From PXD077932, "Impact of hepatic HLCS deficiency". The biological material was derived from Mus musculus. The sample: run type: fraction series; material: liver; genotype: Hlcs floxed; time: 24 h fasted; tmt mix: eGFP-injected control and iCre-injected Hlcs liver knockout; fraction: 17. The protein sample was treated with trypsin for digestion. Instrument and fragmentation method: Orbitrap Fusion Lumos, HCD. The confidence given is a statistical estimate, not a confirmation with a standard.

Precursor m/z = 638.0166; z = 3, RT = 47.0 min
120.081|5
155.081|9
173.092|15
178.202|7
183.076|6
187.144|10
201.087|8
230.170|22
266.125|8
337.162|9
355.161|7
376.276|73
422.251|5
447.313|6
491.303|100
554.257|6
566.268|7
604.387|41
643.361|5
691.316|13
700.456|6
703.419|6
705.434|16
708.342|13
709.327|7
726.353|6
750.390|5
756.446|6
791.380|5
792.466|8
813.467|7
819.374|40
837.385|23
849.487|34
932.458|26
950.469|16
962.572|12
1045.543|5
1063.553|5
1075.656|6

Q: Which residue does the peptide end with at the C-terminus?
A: Lysine [K].

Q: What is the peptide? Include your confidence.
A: EAATQAHQILGSTIDK(tmt) [99%]

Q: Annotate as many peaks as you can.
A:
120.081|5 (n/a)
155.081|9 (n/a)
173.092|15 (a2)
178.202|7 (n/a)
183.076|6 (b2-18)
187.144|10 (n/a)
201.087|8 (b2)
230.170|22 (cleaved tag)
266.125|8 (internal HQ)
337.162|9 (internal QAH)
355.161|7 (n/a)
376.276|73 (y1)
422.251|5 (n/a)
447.313|6 (n/a)
491.303|100 (y2)
554.257|6 (b6-18)
566.268|7 (n/a)
604.387|41 (y3)
643.361|5 (n/a)
691.316|13 (b7-18)
700.456|6 (n/a)
703.419|6 (n/a)
705.434|16 (y4)
708.342|13 (n/a)
709.327|7 (b7)
726.353|6 (n/a)
750.390|5 (n/a)
756.446|6 (n/a)
791.380|5 (n/a)
792.466|8 (y5)
813.467|7 (n/a)
819.374|40 (b8-18)
837.385|23 (b8)
849.487|34 (y6)
932.458|26 (b9-18)
950.469|16 (b9)
962.572|12 (y7)
1045.543|5 (b10-18)
1063.553|5 (b10)
1075.656|6 (y8)

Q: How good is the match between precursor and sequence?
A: A theoretical m/z of 638.0161 puts the error at +0.8 ppm.

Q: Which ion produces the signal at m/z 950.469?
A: The peak at m/z 950.469 comes from b9, that is, the first 9 residues (EAATQAHQI), charge 1+.

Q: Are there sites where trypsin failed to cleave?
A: None present.

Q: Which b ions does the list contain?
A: b2, b7, b8, b9 and b10.